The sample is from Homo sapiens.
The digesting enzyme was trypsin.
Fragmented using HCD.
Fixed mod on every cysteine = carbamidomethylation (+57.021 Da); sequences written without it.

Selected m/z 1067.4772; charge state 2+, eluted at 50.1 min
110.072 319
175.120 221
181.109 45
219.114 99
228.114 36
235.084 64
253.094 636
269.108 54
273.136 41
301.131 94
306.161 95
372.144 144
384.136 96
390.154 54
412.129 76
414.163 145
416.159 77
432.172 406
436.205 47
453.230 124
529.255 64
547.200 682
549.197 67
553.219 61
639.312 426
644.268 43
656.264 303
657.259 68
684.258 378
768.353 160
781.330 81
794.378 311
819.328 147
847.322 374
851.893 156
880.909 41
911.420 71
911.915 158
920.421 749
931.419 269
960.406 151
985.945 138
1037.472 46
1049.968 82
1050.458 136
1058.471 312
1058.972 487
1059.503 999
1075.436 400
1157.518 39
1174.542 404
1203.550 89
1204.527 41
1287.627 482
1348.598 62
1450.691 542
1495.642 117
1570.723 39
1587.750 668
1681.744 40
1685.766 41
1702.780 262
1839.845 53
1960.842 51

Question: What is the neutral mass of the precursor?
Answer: 2132.940 Da. Working: subtract the proton mass 1.00728 from the m/z, then multiply by 2.

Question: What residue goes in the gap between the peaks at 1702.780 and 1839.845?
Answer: The two peaks differ by 137.065; this matches histidine (H), residue mass 137.059.

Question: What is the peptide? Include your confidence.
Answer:
  YMHDHYLDKYEWFMR [0.99]

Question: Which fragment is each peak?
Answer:
mz,ion
920.421,y13 2+
547.200,b4
1587.750,y11
253.094,int(HD)
1450.691,y10
1058.972,prec-NH3 2+
1287.627,y9
639.312,y4
432.172,b3
1174.542,y8
1075.436,b8
684.258,b5
847.322,b6
110.072,imm H
1058.471,prec-H2O 2+
794.378,y11 2+
656.264,a5
931.419,y6
1702.780,y12
175.120,y1
768.353,y5
911.915,y13-NH3 2+
851.893,y12 2+
960.406,b7
819.328,a6
414.163,b3-H2O
985.945,y14 2+
453.230,y3
1495.642,b11
384.136,int(MHD)
306.161,y2
301.131,int(HY)
416.159,int(DHY)
911.420,y13-H2O 2+
1348.598,b10-H2O
553.219,int(HDHY)
390.154,int(HDH)
269.108,int(MH)
1839.845,y13
436.205,y3-NH3
273.136,int(HY-CO)
1685.766,y12-NH3
1157.518,y8-NH3
1570.723,y11-NH3

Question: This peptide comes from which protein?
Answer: Chondroitin sulfate synthase 1 (CHSY1, Q86X52), residues 155 to 169 (other genes whose proteins hold it: 1).

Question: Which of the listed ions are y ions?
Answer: y1, y2, y3, y4, y5, y6, y8, y9, y10, y11, y12, y13 and y14.